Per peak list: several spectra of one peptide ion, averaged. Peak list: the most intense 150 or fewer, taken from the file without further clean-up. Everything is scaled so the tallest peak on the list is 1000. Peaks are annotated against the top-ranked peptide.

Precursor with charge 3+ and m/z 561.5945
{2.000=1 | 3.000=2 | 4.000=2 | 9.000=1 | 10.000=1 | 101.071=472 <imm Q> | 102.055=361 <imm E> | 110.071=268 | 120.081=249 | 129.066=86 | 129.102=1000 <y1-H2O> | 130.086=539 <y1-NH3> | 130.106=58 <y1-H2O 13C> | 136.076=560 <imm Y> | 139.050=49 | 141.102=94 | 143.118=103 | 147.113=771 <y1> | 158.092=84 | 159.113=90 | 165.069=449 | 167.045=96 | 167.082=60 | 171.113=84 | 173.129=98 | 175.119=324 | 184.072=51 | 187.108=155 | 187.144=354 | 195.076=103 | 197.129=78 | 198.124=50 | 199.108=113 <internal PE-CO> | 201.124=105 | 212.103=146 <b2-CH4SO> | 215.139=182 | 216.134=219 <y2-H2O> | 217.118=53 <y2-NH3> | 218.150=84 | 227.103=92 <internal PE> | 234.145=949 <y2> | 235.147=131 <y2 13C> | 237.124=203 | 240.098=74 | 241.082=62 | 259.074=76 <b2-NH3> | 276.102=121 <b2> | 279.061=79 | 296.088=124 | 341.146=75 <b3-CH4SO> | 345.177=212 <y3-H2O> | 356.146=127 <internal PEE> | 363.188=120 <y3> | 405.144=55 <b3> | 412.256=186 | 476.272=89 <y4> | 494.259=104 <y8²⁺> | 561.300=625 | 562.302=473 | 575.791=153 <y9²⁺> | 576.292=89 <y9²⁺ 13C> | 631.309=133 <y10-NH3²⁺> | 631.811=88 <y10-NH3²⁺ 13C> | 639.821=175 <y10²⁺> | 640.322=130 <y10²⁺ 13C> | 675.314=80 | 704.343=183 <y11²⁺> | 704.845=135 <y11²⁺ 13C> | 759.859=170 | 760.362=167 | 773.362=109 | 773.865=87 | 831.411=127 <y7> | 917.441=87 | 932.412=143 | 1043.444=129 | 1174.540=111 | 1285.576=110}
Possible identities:
- M(+15.99)QEQYRPEEIESK, 99%
PTMs: oxidation on M1
Chemical formula: C70H111N19O27S
Monoisotopic mass: 1681.7618 Da
Share of listed intensity explained: 55%
Backbone bonds with an ion: 9 of 12
Protein match: Leucine--tRNA ligase (leuS, P07813)
Position in protein: 1-13
Protein's organism: Escherichia coli
Order not fixed by the main ion series: M1-Q2, P7-E9

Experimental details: The sample comes from Escherichia coli. Fragmentation was done with HCD.